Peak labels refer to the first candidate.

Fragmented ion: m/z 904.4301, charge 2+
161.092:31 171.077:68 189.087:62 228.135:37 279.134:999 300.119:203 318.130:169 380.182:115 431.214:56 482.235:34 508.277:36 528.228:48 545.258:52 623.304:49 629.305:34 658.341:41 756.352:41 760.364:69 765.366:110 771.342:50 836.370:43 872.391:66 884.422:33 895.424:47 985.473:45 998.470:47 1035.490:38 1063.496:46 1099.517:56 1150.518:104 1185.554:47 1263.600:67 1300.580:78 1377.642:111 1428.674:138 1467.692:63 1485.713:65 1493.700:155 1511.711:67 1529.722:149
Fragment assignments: 279.134 y2, 380.182 y3, 508.277 y4, 623.304 y5, 760.364 y6, 1035.490 y8, 1150.518 y9, 1263.600 y10, 1377.642 y11, 189.087 b2, 318.130 b3, 431.214 b4, 545.258 b5, 658.341 b6, 1185.554 b10, 1300.580 b11, 1428.674 b12, 1529.722 b13, 765.366 b13 2+, 171.077 b2-H2O, 300.119 b3-H2O, 528.228 b5-NH3, 1511.711 b13-H2O, 161.092 a2, 895.424 precursor-H2O 2+, 228.135 int LN, 482.235 int HDKT
Candidate sequences:
  TSELNLDQFHDKTPY: 0.99
Modifications: none; Chemical formula: C80H118N20O28; Calculated monoisotopic mass: 1806.8424 Da; Precursor mass error: +1.8 ppm; Intensity explained: 80%; Bonds covered: 11 of 14; Neutral mass: 1806.846 Da; Specificity: one end was not made by the enzyme; Order taken from the database: T1-S2, Q8-F9, P14-Y15

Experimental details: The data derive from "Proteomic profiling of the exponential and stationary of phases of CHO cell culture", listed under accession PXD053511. Species: Cricetulus griseus. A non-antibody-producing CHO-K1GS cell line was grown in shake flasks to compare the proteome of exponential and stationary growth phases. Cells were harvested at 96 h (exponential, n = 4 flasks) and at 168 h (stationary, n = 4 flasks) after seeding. Conditions of this sample: strain: CHO-K1GS (non-antibody producing); material: cell pellet; medium: CD FortiCHO with 4 mM L-glutamine; treatment: cycloheximide before harvest; dose: 100 µg/ml for 5 min; time: 96 h (exponential phase). Cleavage enzyme: trypsin. MS/MS on Orbitrap Eclipse, fragmentation by HCD.